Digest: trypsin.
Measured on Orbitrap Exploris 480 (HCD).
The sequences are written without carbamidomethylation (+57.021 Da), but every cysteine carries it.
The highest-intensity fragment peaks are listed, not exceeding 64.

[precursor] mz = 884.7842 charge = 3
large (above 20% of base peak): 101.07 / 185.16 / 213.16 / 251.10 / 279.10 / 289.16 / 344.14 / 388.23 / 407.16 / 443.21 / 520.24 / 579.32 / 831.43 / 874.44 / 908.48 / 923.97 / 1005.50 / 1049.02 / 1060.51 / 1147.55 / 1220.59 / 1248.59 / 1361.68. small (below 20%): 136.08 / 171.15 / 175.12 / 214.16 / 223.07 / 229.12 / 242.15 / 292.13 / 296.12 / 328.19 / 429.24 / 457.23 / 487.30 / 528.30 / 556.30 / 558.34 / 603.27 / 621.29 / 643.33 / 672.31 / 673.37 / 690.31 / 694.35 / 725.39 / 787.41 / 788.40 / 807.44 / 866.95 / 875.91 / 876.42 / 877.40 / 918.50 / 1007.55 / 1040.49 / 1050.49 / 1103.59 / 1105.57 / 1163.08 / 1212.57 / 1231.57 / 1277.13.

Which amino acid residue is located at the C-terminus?
Arginine, i.e. R.

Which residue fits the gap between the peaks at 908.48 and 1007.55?
With a residue mass of 99.07, valine (V) matches the gap of 99.07.

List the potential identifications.
VLDDISYNAPDRGGTAVTIDAAYVR (0.99)

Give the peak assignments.
136.08 → Y immonium
175.12 → y1
185.16 → a2
213.16 → b2
229.12 → int(LD)
251.10 → int(SY)
328.19 → b3
344.14 → int(LDD)
429.24 → int(VTID)
443.21 → b4
457.23 → int(LDDI)
528.30 → a5
556.30 → b5
579.32 → y5
643.33 → b6
694.35 → y6
725.39 → y14++
807.44 → y7
831.43 → y16++
866.95 → y17++
908.48 → y8
923.97 → y18++
1005.50 → y19++
1007.55 → y9
1049.02 → y20++
1105.57 → y21++
1163.08 → y22++
1220.59 → y23++
1277.13 → y24++
Further peaks fit a co-eluting peptide: DYQLTSWSNDAVVNR/2 at m/z 884.41, with b2 279.10, y2 289.16, y3 388.23, b3 407.16, y4 487.30, b4 520.24, y5 558.34, b5 621.29, y7 787.41, y8 874.44, y9 1060.51, y10 1147.55, y11 1248.59, y12 1361.68